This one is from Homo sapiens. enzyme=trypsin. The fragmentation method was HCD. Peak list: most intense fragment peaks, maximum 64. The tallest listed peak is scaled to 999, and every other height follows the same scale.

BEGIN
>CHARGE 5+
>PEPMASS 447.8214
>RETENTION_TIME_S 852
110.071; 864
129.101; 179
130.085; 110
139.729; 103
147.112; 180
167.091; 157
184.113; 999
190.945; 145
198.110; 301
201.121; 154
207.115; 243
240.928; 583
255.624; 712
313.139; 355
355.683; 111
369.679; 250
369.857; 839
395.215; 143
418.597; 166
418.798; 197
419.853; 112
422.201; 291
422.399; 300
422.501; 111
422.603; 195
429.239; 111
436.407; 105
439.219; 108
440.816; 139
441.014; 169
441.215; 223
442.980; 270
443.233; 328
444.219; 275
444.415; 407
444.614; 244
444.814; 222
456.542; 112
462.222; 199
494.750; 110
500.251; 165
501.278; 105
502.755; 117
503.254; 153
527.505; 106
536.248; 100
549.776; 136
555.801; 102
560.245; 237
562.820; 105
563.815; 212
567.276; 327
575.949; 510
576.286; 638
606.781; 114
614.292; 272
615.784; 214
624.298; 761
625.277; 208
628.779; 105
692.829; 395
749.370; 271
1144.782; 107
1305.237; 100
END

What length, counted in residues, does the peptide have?
18 residues long.

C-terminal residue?
Lysine, symbol K.

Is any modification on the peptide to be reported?
Yes, as follows: deamidation on N4.

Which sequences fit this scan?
{"RTHN[+0.9840]DIIHNENMRQGRDK": 0.99}

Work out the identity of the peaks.
imm H = 110.07; y1-H2O = 129.10; y1-NH3 = 130.09; y1 = 147.11; b3²⁺ = 198.11; b4²⁺ = 255.62; b5²⁺ = 313.14; b6²⁺ = 369.68; b3 = 395.22; precursor-H2O⁵⁺ = 444.22; precursor-NH3⁵⁺ = 444.42; precursor-NH3⁵⁺ M+1 = 444.61; precursor-NH3⁵⁺ M+2 = 444.81; y11³⁺ = 462.22; b8²⁺ = 494.75; y8²⁺ = 502.76; y9²⁺ = 567.28; y14³⁺ = 575.95; y14³⁺ M+1 = 576.29; y15³⁺ = 614.29; y10-NH3²⁺ = 615.78; y10²⁺ = 624.30; b5 = 625.28; y11²⁺ = 692.83; y12²⁺ = 749.37

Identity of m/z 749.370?
The peak at m/z 749.370 is y12²⁺: the last 12 residues (IHNENMRQGRDK), charge 2+.

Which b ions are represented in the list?
b3, b4, b5, b6 and b8.